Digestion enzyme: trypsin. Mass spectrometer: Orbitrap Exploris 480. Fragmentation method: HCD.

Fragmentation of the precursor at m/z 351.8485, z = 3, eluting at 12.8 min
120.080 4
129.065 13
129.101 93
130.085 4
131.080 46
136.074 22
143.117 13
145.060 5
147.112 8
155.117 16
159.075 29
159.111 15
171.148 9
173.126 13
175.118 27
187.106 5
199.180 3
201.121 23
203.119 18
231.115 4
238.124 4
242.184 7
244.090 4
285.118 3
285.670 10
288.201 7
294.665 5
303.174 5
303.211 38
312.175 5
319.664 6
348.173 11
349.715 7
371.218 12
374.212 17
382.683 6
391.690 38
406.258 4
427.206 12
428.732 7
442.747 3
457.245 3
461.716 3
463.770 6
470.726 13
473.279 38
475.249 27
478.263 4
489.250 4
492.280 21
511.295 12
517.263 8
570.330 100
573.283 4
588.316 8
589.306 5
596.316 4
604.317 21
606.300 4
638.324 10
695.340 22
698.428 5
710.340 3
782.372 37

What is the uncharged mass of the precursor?
1052.524 Da, which is the difference m/z − 1.00728 multiplied by 3.

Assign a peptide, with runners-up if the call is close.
{"ISASGYGDKR": "99%"}

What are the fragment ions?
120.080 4 [?]
129.065 13 [?]
129.101 93 [?]
130.085 4 [?]
131.080 46 [?]
136.074 22 [imm(Y)]
143.117 13 [?]
145.060 5 [?]
147.112 8 [?]
155.117 16 [?]
159.075 29 [?]
159.111 15 [?]
171.148 9 [?]
173.126 13 [a2]
175.118 27 [y1]
187.106 5 [?]
199.180 3 [?]
201.121 23 [b2]
203.119 18 [?]
231.115 4 [?]
238.124 4 [?]
242.184 7 [?]
244.090 4 [?]
285.118 3 [?]
285.670 10 [?]
288.201 7 [?]
294.665 5 [?]
303.174 5 [?]
303.211 38 [y2]
312.175 5 [?]
319.664 6 [y5^2+]
348.173 11 [y6^2+]
349.715 7 [?]
371.218 12 [?]
374.212 17 [?]
382.683 6 [y7-H2O^2+]
391.690 38 [y7^2+]
406.258 4 [?]
427.206 12 [y8^2+]
428.732 7 [?]
442.747 3 [?]
457.245 3 [y4-H2O]
461.716 3 [y9-H2O^2+]
463.770 6 [?]
470.726 13 [y9^2+]
473.279 38 [?]
475.249 27 [?]
478.263 4 [?]
489.250 4 [?]
492.280 21 [?]
511.295 12 [?]
517.263 8 [?]
570.330 100 [?]
573.283 4 [?]
588.316 8 [?]
589.306 5 [?]
596.316 4 [?]
604.317 21 [?]
606.300 4 [?]
638.324 10 [y5]
695.340 22 [y6]
698.428 5 [?]
710.340 3 [?]
782.372 37 [y7]

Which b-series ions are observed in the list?
b2.

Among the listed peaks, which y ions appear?
y1, y2, y5, y6, y7, y8 and y9.

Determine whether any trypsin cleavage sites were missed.
1 (after K9).

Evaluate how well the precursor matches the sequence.
With a calculated m/z of 351.8490, the error comes to -1.3 ppm.